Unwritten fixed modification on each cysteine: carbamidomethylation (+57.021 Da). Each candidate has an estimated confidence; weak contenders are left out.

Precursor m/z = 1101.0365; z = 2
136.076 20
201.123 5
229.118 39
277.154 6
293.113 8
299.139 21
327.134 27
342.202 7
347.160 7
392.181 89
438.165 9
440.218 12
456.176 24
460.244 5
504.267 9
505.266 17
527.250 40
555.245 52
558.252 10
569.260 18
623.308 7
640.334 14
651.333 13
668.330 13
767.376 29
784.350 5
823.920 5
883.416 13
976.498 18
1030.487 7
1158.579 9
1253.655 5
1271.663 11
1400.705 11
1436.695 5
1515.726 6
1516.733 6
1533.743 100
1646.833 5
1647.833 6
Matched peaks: y4 (504.27), y5 (651.33), y8 (976.50), y13 (1436.70), y14 (1533.74), y14++ (767.38), y15 (1646.83), y15++ (823.92), b2 (229.12), b3 (392.18), b4 (555.25), b5 (668.33), y14-H2O (1515.73), a2 (201.12), a4 (527.25), a5 (640.33), int. YI (277.15), int. EY (293.11), int. YY-CO (299.14), int. YY (327.13), int. EYY-H2O (438.17), int. YYI (440.22), int. EYY (456.18), int. PGSTTN (558.25), int. EYYI (569.26), imm. Y (136.08), y14-H2O iso1 (1516.73), y15 iso1 (1647.83)
Leading candidate: VEYYIPGSTTNPEVFKLED
Assignment confidence: fairly confident, 90%
Lower-ranked matches: none
Molecular formula: C101H149N21O34
Monoisotopic mass: 2200.0576 Da
Bond coverage: 8 of 18
Protein match: CUB domain-containing protein 1 (CDCP1, Q9H5V8)
Species: Homo sapiens
Order not fixed by the main ion series: V1-E2, G7-N11, P12-V14, K16-D19

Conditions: Taxonomy: Homo sapiens. The fragmentation method was HCD.